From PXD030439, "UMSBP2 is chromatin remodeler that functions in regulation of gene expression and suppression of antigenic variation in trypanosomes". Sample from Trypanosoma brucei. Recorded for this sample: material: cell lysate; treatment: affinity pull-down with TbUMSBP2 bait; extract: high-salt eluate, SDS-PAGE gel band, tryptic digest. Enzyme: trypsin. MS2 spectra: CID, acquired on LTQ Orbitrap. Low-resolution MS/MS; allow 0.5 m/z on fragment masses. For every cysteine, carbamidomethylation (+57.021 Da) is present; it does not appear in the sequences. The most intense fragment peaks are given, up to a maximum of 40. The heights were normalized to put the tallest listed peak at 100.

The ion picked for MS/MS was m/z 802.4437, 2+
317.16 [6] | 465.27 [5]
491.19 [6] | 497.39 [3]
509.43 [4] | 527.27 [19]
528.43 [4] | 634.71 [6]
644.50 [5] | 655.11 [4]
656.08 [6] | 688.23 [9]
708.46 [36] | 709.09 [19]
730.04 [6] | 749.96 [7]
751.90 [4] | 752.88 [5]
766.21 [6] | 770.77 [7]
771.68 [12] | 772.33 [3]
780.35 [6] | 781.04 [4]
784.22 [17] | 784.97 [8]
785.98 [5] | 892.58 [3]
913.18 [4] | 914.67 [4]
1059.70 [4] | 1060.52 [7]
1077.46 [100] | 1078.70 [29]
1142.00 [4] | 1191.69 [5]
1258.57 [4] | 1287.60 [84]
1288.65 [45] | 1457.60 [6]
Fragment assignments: 317.16 -> b3 | 527.27 -> b5 | 528.43 -> b5 M+1 | 644.50 -> y12(2+) | 708.46 -> y13(2+) | 751.90 -> y14(2+) | 1060.52 -> y10-NH3 | 1077.46 -> y10 | 1287.60 -> y12 | 1288.65 -> y12 M+1 | 1457.60 -> b14
Sequences that fit: {"TSKPIPTMNSLSSLK": "almost certain, 99%"}
Monoisotopic mass: 1602.8651 Da
Precursor mass error: +4.8 ppm
Explained intensity: 61%
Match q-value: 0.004
From protein: Asparagine synthetase a, putative (Tb07.27M11.260, Q57WT9)
Residues: 238-252
Residues the ladder does not order: P4-I5, P6-L14